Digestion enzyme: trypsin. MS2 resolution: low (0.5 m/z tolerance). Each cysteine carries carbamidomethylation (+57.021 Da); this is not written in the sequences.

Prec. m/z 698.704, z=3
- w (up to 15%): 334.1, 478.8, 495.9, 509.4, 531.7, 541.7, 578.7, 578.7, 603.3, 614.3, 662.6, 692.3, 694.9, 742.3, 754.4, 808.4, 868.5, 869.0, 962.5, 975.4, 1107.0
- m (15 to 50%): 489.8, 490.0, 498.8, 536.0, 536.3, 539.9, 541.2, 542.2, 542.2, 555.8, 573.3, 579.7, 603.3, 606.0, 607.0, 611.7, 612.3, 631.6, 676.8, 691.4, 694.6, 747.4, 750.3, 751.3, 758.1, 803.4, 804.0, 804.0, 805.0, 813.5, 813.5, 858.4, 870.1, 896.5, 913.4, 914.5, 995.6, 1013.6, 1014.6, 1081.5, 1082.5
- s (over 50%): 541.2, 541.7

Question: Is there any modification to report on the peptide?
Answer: Yes - a diglycine remnant of ubiquitin on K4.

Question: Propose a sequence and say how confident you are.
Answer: TVTK(+114.04)AVVTVPAYFNDAQR
Est. probability: 99%

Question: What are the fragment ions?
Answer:
498.8 b9-18^2 or b9-17^2
541.7 y9^2
555.8 b10^2
603.3 y5
750.3 y6
803.4 b14^2
813.5 b7
896.5 b8-18 or b16^2
913.4 y7
914.5 b8
995.6 b9-18
1013.6 b9
1014.6 b9 13C
1081.5 y9
1082.5 y9 13C

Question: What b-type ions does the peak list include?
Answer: b7, b8, b9, b10 and b14.

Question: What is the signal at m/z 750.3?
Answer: m/z 750.3 represents y6, namely the last 6 residues (FNDAQR), charge 1+.